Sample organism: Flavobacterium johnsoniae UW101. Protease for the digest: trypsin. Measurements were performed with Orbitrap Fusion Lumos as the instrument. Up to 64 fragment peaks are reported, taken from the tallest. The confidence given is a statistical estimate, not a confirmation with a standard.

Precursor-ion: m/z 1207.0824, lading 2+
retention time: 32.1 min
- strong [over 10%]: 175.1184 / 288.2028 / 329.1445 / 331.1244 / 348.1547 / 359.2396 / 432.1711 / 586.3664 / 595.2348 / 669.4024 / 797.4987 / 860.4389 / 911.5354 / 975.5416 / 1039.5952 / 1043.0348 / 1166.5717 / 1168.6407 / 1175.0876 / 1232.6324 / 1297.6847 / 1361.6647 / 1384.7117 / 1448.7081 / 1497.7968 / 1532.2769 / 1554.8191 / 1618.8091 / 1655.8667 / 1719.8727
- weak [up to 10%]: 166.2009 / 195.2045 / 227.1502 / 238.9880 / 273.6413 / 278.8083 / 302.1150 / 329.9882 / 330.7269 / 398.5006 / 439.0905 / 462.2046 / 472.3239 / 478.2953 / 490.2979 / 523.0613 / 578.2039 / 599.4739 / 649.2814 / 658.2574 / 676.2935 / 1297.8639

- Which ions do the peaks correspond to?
  175.1184 y1, 288.2028 y2, 359.2396 y3, 472.3239 y4, 586.3664 y5, 975.5416 y8, 1232.6324 y10, 1361.6647 y11, 1448.7081 y12, 1618.8091 y14, 1719.8727 y15, 860.4389 y15++, 595.2348 b5, 669.4024 y6-CH4SO, 797.4987 y7-CH4SO, 911.5354 y8-CH4SO, 1039.5952 y9-CH4SO, 1168.6407 y10-CH4SO, 1297.6847 y11-CH4SO, 1384.7117 y12-CH4SO, 1497.7968 y13-CH4SO, 1554.8191 y14-CH4SO, 1655.8667 y15-CH4SO, 348.1547 b3-H2O, 462.2046 b4-H2O, 578.2039 b5-NH3, 676.2935 b6-H2O, 1175.0876 precursor-CH4SO++, 329.1445 int(NDV), 331.1244 int(TND), 432.1711 int(TTND)

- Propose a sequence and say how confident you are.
    YTTNDVTGISEEQNKM(ox)NIAIR	firm

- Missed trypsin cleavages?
  Total missed: 1 (after K15).